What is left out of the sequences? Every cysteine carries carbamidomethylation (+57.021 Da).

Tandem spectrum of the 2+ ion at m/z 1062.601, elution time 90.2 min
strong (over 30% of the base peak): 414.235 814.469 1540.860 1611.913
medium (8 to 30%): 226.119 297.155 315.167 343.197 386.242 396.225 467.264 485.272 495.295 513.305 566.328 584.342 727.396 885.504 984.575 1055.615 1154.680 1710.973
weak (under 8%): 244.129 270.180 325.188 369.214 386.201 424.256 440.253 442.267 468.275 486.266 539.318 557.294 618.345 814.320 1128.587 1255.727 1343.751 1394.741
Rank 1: AATAVVAPTSTVAVAPVASALEK
Confidence in the match: 0.99
Calculated mass: 2123.1838 Da
Intensity explained: 85%
Protein: Myc-associated zinc finger protein (MAZ, P56270)
Residues: 160-182
Species: Homo sapiens
Order taken from the database: A1-T3, P8-S10, P16-V17, A18-K23
Labelled peaks: y6 at 618.345, y8 at 814.469, y9 at 885.504, y10 at 984.575, y11 at 1055.615, y12 at 1154.680, y13 at 1255.727, y16 at 1540.860, y17 at 1611.913, y18 at 1710.973, b3 at 244.129, b4 at 315.167, b5 at 414.235, b6 at 513.305, b7 at 584.342, y4-H2O at 442.267, b3-H2O at 226.119, b4-H2O at 297.155, b5-H2O at 396.225, b6-H2O at 495.295, b7-H2O at 566.328, a5 at 386.242, int. AVV at 270.180, int. ATAV at 343.197, int. VAPT at 369.214, int. PVASAL at 539.318, int. PTSTVA at 557.294

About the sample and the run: Sample source (organism): Homo sapiens. Sample conditions: treatment: SP1 motif DNA; method: label-free; reduction/alkylation: DTT and iodoacetamide. Note that fragmentation was by HCD.